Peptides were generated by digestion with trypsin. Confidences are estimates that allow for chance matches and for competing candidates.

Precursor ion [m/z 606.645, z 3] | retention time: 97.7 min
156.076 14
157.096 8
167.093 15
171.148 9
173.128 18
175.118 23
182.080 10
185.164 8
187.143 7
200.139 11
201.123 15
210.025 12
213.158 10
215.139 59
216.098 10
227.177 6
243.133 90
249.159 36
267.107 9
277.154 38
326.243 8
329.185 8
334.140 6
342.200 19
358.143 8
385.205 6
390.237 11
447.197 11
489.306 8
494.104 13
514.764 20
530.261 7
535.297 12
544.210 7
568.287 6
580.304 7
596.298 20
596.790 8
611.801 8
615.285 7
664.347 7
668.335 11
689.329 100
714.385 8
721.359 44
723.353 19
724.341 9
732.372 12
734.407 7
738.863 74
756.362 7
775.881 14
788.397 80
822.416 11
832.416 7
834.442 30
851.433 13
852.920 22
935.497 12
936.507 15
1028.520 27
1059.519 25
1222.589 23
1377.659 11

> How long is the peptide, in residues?
15 residues.

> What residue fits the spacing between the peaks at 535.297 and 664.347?
Between the peaks lies a gap of 129.050, matching glutamate (E), for which the residue mass is 129.043.

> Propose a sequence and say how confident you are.
LEVVGEYH(+57.02)LGEFVNR
Match probability: 90%

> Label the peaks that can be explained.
{"y(1)": 175.118, "y(4)": 535.297, "y(5)": 664.347, "y(6)": 721.359, "y(7)": 834.442, "y(8)": 1028.520, "y(8)++": 514.764, "y(9)++": 596.298, "y(11)": 1377.659, "y(11)++": 689.329, "y(12)++": 738.863, "y(13)++": 788.397, "y(14)++": 852.920, "b(2)": 243.133, "b(3)": 342.200, "a(2)": 215.139, "internal VG": 157.096, "internal GEF": 334.140, "internal EVVG": 385.205, "internal GEYH(+57.02)": 544.210}